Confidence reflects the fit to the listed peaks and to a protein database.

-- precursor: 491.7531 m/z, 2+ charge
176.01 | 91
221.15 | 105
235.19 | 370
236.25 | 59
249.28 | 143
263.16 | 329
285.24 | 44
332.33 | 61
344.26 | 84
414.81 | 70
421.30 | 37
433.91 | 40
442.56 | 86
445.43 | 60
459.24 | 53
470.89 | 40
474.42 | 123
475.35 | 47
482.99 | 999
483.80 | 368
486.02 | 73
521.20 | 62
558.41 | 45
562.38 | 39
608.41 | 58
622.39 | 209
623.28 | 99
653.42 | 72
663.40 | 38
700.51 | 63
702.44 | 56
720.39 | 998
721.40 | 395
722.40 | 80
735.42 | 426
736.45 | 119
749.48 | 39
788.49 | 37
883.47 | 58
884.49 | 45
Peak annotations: 562.38 y(5) | 663.40 y(6) | 332.33 y(6) 2+ | 720.39 y(7) | 883.47 y(8) | 442.56 y(8) 2+ | 263.16 b(2) | 421.30 b(4) | 749.48 b(7) | 702.44 y(7)-H2O | 235.19 a(2) | 474.42 b(5)-H2O or y(4)-NH3 | 482.99 p-H2O 2+ | 721.40 y(7) M+1
First choice: VYGTAWASK - 99%
PTMs: none
Calculated mass: 981.4920 Da
Precursor error: -0.3 ppm
Bond coverage: 5 of 8
Precursor neutral mass: 981.492 Da
Order taken from the database: A5-A7, S8-K9

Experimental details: Species listed for the study: Bathymodiolus thermophilus and Bathymodiolus azoricus. Enzyme used for proteolysis: trypsin. Low-resolution MS/MS; allow 0.5 m/z on fragment masses.